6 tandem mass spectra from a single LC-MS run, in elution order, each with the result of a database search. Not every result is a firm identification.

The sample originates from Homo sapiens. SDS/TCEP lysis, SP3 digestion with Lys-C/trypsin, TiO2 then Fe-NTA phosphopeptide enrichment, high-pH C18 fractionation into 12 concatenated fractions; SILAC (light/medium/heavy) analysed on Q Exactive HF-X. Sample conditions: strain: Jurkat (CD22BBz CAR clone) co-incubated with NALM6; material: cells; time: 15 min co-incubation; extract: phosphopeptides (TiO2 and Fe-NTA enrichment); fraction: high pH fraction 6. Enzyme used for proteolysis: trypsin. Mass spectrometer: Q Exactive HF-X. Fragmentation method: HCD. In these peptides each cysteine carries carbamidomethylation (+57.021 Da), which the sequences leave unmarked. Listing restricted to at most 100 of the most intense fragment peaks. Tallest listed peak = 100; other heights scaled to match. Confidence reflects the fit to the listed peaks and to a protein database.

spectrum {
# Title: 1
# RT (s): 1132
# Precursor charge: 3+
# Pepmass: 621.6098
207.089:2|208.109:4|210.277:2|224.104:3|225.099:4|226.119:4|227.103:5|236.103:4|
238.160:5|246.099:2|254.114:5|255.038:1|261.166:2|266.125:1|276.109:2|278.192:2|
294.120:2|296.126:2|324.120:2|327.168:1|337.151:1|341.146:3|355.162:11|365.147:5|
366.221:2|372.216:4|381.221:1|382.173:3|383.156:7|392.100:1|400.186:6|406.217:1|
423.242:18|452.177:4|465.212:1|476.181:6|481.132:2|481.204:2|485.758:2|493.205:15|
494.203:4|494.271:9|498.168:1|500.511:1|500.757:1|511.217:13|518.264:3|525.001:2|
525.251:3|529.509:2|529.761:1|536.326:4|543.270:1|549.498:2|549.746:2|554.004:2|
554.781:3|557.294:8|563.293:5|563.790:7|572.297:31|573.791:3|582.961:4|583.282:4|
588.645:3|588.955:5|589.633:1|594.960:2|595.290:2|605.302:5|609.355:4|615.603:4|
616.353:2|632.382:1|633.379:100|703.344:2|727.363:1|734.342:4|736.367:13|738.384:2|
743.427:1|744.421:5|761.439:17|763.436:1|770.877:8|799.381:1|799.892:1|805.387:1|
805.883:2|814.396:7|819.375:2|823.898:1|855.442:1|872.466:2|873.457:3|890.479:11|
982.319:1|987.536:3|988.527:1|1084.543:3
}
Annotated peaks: 278.192 [y2], 609.355 [y5], 738.384 [y6], 736.367 [y12++], 225.099 [b2], 392.100 [b3], 261.166 [y2-NH3], 563.790 [y9-H2O++], 727.363 [y12-H2O++], 770.877 [y13-H3PO4++], 814.396 [y14-H3PO4++], 207.089 [b2-H2O], 294.120 [b3-H3PO4], 588.955 [p-H3PO4+++], 615.603 [p-H2O+++]
Best hit: HSS(+79.97)PTEER(+6.02)DEPAYPR(+6.02) 0.65

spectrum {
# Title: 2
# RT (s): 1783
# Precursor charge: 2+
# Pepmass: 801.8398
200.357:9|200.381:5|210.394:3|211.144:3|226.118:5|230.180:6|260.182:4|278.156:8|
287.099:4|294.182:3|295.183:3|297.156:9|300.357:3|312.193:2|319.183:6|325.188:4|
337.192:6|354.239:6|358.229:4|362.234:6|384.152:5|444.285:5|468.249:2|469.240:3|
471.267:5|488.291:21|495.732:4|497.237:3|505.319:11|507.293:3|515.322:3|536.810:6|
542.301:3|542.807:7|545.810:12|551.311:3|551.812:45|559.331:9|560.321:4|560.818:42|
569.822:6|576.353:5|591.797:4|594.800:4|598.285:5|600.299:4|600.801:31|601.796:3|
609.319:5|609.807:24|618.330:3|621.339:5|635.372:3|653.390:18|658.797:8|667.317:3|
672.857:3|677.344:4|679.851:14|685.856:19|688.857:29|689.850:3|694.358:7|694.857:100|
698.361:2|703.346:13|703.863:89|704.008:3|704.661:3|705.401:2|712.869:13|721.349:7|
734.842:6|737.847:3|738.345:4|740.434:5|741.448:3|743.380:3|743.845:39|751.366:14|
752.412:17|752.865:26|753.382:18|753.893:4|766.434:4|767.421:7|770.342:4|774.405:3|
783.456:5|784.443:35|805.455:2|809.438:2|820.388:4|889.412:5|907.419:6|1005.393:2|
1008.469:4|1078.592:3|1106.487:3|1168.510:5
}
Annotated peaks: 751.366 [y6], 1005.393 [y8], 658.797 [y11++], 287.099 [b3], 384.152 [b4], 497.237 [b5], 598.285 [b6], 1168.510 [b11], 337.192 [y3-H3PO4], 653.390 [y6-H3PO4], 820.388 [y7-H3PO4], 907.419 [y8-H3PO4], 1008.469 [y9-H3PO4], 609.807 [y11-H3PO4++], 469.240 [a5]
Best hit: GNDPLTSS(+79.97)PGR(+6.02)S(+79.97)SR(+6.02) 0.40; else GNDPLTSS(+79.97)PGR(+6.02)SS(+79.97)R(+6.02) 0.35

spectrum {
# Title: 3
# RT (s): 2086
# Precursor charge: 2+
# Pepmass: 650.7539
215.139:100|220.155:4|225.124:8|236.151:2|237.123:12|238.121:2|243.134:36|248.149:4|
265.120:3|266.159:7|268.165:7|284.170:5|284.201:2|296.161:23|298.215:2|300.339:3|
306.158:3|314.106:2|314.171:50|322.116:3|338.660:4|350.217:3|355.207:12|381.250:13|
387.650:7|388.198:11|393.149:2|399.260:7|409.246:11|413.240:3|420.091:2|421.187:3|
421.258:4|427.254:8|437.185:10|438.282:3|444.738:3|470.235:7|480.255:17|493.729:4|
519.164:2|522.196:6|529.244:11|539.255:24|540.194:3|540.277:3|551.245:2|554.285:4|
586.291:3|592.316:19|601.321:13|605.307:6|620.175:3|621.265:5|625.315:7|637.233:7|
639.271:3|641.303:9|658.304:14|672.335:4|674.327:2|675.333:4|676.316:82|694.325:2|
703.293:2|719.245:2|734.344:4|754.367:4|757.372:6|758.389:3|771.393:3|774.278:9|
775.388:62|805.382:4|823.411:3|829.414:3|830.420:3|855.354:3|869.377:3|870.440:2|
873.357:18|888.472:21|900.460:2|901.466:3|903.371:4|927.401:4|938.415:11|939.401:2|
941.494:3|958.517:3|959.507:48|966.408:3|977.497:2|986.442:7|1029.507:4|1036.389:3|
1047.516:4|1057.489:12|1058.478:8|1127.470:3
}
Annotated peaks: 554.285 [y4], 625.315 [y5], 754.367 [y6], 869.377 [y7], 1036.389 [y8], 265.120 [b2], 938.415 [y8-H3PO4], 551.245 [y9-H3PO4++], 237.123 [a2]
Best hit: TYS(+79.97)DEANQMR(+6.02) 0.65

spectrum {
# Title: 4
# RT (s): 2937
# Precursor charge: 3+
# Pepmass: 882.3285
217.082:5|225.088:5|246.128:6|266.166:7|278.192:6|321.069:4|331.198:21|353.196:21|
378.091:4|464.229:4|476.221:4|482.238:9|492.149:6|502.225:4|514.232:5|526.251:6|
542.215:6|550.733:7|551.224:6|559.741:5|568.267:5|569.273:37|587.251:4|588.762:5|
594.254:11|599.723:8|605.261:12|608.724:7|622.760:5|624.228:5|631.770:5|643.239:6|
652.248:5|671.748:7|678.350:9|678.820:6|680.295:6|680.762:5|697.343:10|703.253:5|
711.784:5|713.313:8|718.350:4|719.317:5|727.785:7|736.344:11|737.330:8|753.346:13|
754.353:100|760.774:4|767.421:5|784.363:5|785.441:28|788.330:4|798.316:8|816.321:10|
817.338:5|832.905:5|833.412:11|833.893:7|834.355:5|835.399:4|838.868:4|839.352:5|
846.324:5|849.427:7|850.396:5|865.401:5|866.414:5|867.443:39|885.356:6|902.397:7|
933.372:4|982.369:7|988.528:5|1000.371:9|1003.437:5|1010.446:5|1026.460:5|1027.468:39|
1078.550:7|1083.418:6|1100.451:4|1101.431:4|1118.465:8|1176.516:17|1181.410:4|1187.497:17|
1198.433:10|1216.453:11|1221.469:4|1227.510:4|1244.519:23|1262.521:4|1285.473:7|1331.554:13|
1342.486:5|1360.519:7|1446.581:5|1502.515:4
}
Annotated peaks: 266.166 [y2], 353.196 [y3], 482.238 [y4], 569.273 [y5], 697.343 [y6], 754.353 [y7], 867.443 [y8], 1027.468 [y9], 514.232 [y9++], 1187.497 [y10], 594.254 [y10++], 1244.519 [y11], 622.760 [y11++], 1331.554 [y12], 1446.581 [y13], 816.321 [b6], 464.229 [y4-H2O], 680.295 [y6-NH3], 736.344 [y7-H2O], 737.330 [y7-NH3], 849.427 [y8-H2O], 850.396 [y8-NH3], 1010.446 [y9-NH3], 1227.510 [y11-NH3], 476.221 [b4-H3PO4], 605.261 [b5-H3PO4], 718.350 [b6-H3PO4], 798.316 [b6-H2O], 885.356 [b7-H3PO4], 1000.371 [b8-H3PO4], 1101.431 [b9-H3PO4], 551.224 [b9-H3PO4++], 1216.453 [b10-H3PO4], 608.724 [b10-H3PO4++], 652.248 [b11-H3PO4++], 1360.519 [b12-H3PO4], 680.762 [b12-H3PO4++], 760.774 [b13-H3PO4++], 1181.410 [b20-H2O++], 788.330 [a6], 217.082 [internal-DT], 321.069 [internal-CC], 378.091 [internal-GCC]
Best hit: ER(+6.02)DS(+79.97)ELS(+79.97)DTDSGCCLGQSESDK(+4.03) 0.95
Monoisotopic mass: 2643.9588 Da
Species: Homo sapiens
Stretches of unproven order: E1-L6, S7-T9, D21-K22

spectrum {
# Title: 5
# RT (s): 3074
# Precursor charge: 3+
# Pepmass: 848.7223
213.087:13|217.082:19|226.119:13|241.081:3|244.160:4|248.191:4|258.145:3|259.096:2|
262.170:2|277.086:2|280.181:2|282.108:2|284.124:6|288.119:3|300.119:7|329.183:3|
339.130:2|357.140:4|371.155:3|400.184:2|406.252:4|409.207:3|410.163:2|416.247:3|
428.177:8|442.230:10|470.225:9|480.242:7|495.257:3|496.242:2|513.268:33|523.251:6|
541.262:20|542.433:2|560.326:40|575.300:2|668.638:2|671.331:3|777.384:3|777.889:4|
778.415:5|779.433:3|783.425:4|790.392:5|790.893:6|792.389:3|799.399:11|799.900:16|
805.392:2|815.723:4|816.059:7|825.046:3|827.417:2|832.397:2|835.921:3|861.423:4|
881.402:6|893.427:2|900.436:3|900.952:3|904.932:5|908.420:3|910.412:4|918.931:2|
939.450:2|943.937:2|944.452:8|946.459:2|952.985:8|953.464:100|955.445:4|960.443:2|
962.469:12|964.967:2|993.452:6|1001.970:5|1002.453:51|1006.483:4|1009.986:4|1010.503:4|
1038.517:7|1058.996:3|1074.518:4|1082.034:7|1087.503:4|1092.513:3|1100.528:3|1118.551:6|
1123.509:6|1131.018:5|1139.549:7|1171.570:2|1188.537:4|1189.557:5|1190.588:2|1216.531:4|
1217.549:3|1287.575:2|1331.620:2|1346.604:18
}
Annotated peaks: 406.252 [y4], 560.326 [y6], 881.402 [y9], 910.412 [y19++], 1002.453 [y21++], 1058.996 [y22++], 1087.503 [y23++], 1131.018 [y24++], 1188.537 [y25++], 825.046 [y26+++], 284.124 [b3], 371.155 [b4], 428.177 [b5], 541.262 [b6], 783.425 [y9-H3PO4], 1331.620 [y14-H3PO4], 861.423 [y19-H3PO4++], 904.932 [y20-H3PO4++], 953.464 [y21-H3PO4++], 993.452 [y21-H2O++], 1038.517 [y23-H3PO4++], 1082.034 [y24-H3PO4++], 1139.549 [y25-H3PO4++], 410.163 [b5-H2O], 523.251 [b6-H2O], 943.937 [b21-H3PO4++], 400.184 [a5], 513.268 [a6], 816.059 [p-H3PO4+++], 213.087 [internal-PD], 226.119 [internal-PGA], 258.145 [internal-SGL], 282.108 [internal-PDS-H2O], 300.119 [internal-PDS], 357.140 [internal-PDSG], 470.225 [internal-PDSGL]
Best hit: APDSGLPSGGGGR(+6.02)PGCAYPGS(+79.97)PGPGAR(+6.02) 0.90
Monoisotopic mass: 2543.1415 Da
Species: Homo sapiens
Stretches of unproven order: P7-S8, G9-Y18, P19-S21, P22-G23, P24-R27

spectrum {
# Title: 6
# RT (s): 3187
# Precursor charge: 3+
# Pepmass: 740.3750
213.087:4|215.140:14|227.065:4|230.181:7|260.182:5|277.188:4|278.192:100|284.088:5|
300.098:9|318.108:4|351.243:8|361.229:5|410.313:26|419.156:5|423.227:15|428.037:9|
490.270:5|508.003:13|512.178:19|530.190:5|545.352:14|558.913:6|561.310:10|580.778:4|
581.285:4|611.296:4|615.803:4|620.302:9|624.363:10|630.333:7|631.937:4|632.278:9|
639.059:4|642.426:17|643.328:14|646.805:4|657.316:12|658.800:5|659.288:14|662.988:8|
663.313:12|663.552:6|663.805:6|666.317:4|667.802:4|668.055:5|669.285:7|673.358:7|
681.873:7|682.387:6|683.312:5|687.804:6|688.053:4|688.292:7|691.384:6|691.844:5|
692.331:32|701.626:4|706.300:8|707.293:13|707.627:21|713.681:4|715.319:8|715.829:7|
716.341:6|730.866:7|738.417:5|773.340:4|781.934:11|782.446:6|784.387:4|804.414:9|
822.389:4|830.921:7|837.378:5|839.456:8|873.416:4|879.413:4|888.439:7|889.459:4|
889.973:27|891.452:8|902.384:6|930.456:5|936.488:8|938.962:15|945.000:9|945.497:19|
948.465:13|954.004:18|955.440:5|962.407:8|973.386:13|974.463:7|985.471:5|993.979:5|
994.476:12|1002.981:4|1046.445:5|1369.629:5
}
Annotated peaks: 410.313 [y3], 673.358 [y10++], 730.866 [y11++], 830.921 [y13++], 888.439 [y14++], 938.962 [y15++], 215.140 [b2], 624.363 [y10-H3PO4++], 681.873 [y11-H3PO4++], 738.417 [y12-H3PO4++], 781.934 [y13-H3PO4++], 839.456 [y14-H3PO4++], 889.973 [y15-H3PO4++], 930.456 [y15-NH3++], 954.004 [y16-H3PO4++], 993.979 [y16-H2O++], 994.476 [y16-NH3++]
Best hit: TLQTDSIDSFETQR(+6.02)T(+79.97)PR(+6.02)K(+4.03) 0.65; else TLQTDSIDS(+79.97)FETQR(+6.02)TPR(+6.02)K(+4.03) 0.20; else TLQTDSIDSFET(+79.97)QR(+6.02)TPR(+6.02)K(+4.03) 0.05
Species: Homo sapiens